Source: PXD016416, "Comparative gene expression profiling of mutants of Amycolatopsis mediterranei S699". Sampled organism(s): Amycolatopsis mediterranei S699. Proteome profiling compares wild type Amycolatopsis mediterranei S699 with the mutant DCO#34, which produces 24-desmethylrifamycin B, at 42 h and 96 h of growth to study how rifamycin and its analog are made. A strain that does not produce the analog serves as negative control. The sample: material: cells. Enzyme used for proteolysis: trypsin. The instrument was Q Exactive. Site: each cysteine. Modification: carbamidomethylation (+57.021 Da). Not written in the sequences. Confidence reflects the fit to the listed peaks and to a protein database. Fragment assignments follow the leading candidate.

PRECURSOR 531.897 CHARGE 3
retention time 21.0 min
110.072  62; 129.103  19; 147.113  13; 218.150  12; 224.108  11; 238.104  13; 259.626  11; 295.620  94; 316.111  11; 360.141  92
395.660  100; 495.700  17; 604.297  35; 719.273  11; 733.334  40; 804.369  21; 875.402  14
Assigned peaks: 147.11: y(1); 218.15: y(2); 604.30: y(6); 733.33: y(7); 804.37: y(8); 875.40: y(9); 238.10: b(4)^2; 295.62: b(5)^2; 719.27: b(6); 360.14: b(6)^2; 395.66: b(7)^2; 495.70: b(9)^2; 129.10: y(1)-18; 110.07: imm(H)
Top candidate: HAEHDEAAEADEAAK (prob. 0.99)
Modified residues: none
Source protein: Uncharacterized protein (RAM_41210, A0A9R0UD84)
Position in protein: 159-173
Residues whose order the peaks leave open: H1-H4, A10-A13